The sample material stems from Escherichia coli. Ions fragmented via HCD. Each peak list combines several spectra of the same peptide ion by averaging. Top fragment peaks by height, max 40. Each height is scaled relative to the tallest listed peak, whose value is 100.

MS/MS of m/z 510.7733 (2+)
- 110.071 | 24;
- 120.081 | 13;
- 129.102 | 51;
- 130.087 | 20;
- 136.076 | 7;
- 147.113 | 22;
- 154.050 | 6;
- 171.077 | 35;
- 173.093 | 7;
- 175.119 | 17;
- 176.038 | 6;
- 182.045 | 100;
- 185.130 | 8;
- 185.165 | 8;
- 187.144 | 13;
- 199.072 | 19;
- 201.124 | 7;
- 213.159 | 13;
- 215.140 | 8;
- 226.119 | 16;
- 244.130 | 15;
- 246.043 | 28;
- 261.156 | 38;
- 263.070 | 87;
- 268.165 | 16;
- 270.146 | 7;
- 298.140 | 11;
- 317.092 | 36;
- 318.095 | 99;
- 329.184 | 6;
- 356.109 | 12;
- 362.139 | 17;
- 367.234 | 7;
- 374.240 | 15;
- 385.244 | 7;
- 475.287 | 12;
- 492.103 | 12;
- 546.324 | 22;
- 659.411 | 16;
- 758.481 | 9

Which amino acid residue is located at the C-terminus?
K, that is, lysine.

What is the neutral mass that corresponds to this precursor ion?
1019.532 Da, which is the difference m/z − 1.00728 multiplied by 2.

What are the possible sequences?
#1 DM(ox)VLATLNK (0.99)

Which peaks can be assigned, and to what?
129.102  y(1)-H2O
130.087  y(1)-NH3
147.113  y(1)
199.072  b(2)-CH4SO
244.130  y(2)-NH3
261.156  y(2)
263.070  b(2)
298.140  b(3)-CH4SO
329.184  internal TLN
362.139  b(3)
374.240  y(3)
385.244  internal VLAT
475.287  y(4)
546.324  y(5)
659.411  y(6)
758.481  y(7)

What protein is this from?
Probable HTH-type transcriptional regulator LrhA (lrhA, P36771), residues 200 to 208.

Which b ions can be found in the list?
b2 and b3.